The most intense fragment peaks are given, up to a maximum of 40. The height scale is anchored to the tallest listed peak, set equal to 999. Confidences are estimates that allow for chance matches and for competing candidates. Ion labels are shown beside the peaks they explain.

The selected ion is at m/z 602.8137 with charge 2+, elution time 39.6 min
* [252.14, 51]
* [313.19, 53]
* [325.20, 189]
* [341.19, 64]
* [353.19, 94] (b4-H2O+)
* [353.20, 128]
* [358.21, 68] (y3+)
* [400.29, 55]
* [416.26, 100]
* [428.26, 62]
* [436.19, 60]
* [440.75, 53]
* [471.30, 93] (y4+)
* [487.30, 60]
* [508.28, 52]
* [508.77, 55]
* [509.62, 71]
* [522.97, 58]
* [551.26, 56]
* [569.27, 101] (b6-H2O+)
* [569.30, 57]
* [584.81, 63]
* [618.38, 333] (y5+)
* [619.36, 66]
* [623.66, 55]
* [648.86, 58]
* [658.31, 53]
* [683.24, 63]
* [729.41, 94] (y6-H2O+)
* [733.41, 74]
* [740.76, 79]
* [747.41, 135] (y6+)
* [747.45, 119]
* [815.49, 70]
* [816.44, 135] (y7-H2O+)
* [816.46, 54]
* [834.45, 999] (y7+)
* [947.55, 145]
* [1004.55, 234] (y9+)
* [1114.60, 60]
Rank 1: EAGISEFINPK
P(correct): 0.99
Other contenders: none
Chemical formula: C54H85N13O18
Mass error: -0.6 ppm
Cleavages seen: 6 of 10
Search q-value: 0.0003
Measured neutral mass: 1203.613 Da

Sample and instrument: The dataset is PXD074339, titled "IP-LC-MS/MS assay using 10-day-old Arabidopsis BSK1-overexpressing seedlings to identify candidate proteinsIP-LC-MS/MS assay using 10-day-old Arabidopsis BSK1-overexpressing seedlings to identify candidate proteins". Origin (species): Arabidopsis thaliana. The sample: material: seedlings; time: 10 days; extract: anti-GFP immunoprecipitation. For digestion, trypsin was used. Fragment spectra were generated by CID and measured on timsTOF Pro.